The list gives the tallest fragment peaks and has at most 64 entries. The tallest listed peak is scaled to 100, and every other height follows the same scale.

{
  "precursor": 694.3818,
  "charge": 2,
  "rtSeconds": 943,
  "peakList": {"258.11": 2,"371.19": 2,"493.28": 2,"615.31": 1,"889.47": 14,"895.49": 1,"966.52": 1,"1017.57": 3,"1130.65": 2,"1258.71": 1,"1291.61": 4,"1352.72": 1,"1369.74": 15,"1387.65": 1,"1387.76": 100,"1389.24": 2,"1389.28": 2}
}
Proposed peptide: EQLKPALDAFQK [near certain, 99%]
Elemental formula: C63H102N16O19; Theoretical neutral mass: 1386.7507 Da; Matched intensity: 83%; Bonds covered: 6 of 11; Neutral mass: 1386.749 Da; Peptide ends: one end was not made by the enzyme; Residues whose order the peaks leave open: P5-D8, F10-K12
Peaks accounted for: {"b(2)": 258.11, "b(3)": 371.19, "y(4)": 493.28, "y(8)": 889.47, "b(8)": 895.49, "b(9)": 966.52, "y(9)": 1017.57, "y(10)": 1130.65, "y(11)": 1258.71, "precursor": 1387.76}

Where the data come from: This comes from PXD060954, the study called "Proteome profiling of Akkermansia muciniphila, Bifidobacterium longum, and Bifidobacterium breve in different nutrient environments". The sample material stems from Akkermansia muciniphila ATCC BAA-835. Proteolysis: trypsin. The mass spectrometer used for acquisition was timsTOF Pro.